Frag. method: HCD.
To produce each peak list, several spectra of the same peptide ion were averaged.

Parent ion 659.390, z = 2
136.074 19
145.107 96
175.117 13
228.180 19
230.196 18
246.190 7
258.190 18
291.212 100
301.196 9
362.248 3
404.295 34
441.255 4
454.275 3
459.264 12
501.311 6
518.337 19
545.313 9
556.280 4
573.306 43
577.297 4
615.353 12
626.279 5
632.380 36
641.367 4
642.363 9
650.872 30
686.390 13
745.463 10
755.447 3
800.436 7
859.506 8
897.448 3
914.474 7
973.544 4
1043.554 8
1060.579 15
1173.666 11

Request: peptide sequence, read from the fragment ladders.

The precursor sits at m/z 659.390 with charge 2+, so the neutral mass is 1316.765 Da.

Series: y; read from: C-terminus; start: water plus a proton (19.018):
y1 291.212: +272.194 = K(+144.10)
y2 404.295: +113.083 = L/I
y3 518.337: +114.042 = N
y4 632.380: +114.043 = N
y5 745.463: +113.083 = L/I
y6 859.506: +114.043 = N
y7 973.544: +114.038 = N
y8 1060.579: +87.035 = S
Subtracting the last y ion from MH+: 257.19 = L/I with the terminal +144.10

b series | from N-terminus | start H+ (1.007):
b1 258.190: +257.183 = L/I with the terminal +144.10
b3 459.264: +201.074 = possibly N + S (order not shown)
b4 573.306: +114.042 = N
b5 686.390: +113.084 = L/I
b6 800.436: +114.046 = N
b7 914.474: +114.038 = N
Gap between the last b ion and the whole peptide (MH+, less water): 385.29 = possibly K(+144.10) + L/I (order not shown)

Spectrum assigned to (itraq4)-ISNNINNLK(itraq4) (calc. 1316.766 Da). The masses do not tell L from I, so that choice is not read from the ladders.

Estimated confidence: 99%
Ions assigned:
291.212  y1
404.295  y2
518.337  y3
632.380  y4
745.463  y5
859.506  y6
973.544  y7
1060.579  y8
258.190  b1
459.264  b3
573.306  b4
686.390  b5
800.436  b6
914.474  b7
501.311  y3-NH3
615.353  y4-NH3
1043.554  y8-NH3
441.255  b3-H2O
556.280  b4-NH3
897.448  b7-NH3
230.196  a1
545.313  a4
650.872  precursor-NH3^2
145.107  whole tag